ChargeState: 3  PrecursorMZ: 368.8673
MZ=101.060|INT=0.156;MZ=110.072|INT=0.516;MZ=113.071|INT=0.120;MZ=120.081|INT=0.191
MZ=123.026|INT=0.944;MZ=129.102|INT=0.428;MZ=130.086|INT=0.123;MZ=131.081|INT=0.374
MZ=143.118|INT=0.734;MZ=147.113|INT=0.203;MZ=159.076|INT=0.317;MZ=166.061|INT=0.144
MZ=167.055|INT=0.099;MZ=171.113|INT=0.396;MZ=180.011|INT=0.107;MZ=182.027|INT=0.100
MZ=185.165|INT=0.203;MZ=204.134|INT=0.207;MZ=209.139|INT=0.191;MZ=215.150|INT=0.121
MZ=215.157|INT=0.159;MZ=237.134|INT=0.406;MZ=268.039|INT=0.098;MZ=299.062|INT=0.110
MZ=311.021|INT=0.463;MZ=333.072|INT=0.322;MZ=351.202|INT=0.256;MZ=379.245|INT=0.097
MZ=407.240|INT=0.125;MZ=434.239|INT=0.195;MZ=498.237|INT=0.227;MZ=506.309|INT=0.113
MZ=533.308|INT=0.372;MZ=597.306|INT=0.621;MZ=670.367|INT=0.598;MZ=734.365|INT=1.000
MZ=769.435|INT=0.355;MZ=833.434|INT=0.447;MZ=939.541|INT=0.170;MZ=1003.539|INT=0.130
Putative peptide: TGIVHVM[+15.9949]FGK (confidence 99%)
Modifications: oxidation on M7 | Molecular formula: C50H81N13O13S | Monoisotopic mass: 1103.5798 Da | Precursor error: +0.3 ppm | Backbone bonds with an ion: 9 of 9 | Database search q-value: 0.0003 | Protein: Large ribosomal subunit protein uL1 (rplA, P36236) | Residues: 169-178 | Precursor neutral mass: 1103.580 Da
Peak identities: 110.07 imm. H | 120.08 imm. F | 129.10 y1-H2O | 130.09 y1-NH3 | 131.08 a2 | 147.11 y1 | 159.08 b2 | 204.13 y2 | 351.20 y3 | 407.24 internal GIVH | 434.24 y4-CH4SO | 498.24 y4 | 533.31 y5-CH4SO | 597.31 y5 | 670.37 y6-CH4SO | 734.37 y6 | 769.44 y7-CH4SO | 833.43 y7 | 939.54 y9-CH4SO | 1003.54 y9

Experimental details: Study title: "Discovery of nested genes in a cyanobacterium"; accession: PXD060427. The origin of the sample is Synechocystis sp. PCC 6803. The sample: strain: PCC 6803 wild type; material: cells; genotype: wild type carrying rhamnose-inducible FLAG-tagged protein plasmid; medium: CD medium, high-density cultivation; time: 24 h after rhamnose induction; extract: anti-FLAG co-immunoprecipitation eluate. Cleavage enzyme: trypsin. Spectrometer: Q Exactive HF. Note that fragments of known charge are reported as if singly charged.